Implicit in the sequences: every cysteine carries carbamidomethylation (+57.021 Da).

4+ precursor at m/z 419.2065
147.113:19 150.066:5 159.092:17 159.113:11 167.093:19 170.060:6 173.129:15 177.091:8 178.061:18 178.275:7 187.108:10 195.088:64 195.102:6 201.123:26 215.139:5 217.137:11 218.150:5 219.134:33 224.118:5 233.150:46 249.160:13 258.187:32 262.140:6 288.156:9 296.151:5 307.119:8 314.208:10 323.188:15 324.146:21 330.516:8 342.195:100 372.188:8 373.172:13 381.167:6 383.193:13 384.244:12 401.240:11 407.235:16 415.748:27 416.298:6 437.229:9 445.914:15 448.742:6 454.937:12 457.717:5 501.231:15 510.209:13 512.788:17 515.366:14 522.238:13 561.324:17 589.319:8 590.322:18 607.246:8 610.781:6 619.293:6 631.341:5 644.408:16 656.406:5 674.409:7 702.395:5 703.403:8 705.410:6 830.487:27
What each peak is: y1 +K at 147.113 | y2 +D at 262.140 | y5 +LQQ at 631.341 | y10(2+) at 619.293 | b3 +LWH at 437.229 | b7(2+) at 457.717 | b8(2+) +E at 522.238 | y3-H2O at 372.188 | y3-NH3 at 373.172 | y4-NH3 at 501.231 | y10-NH3(2+) at 610.781 | immonium W at 159.092
Proposed peptide: LWHPNHEELQQDK
Chance of being right: 0.90
PTMs: none; Theoretical neutral mass: 1672.7958 Da; Precursor mass error: +0.7 ppm; Explained intensity: 13%; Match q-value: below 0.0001; Order not shown by the fragments: L1-H3, P4-E7, L9-Q11

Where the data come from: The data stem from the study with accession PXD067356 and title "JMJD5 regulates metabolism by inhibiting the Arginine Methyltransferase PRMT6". Organisms in this study: Homo sapiens and Mus musculus. Experimental condition: genotype: JMJD5 catalytically dead mutant. Proteolysis: trypsin. Recorded with HCD fragmentation (instrument: Orbitrap Fusion Lumos).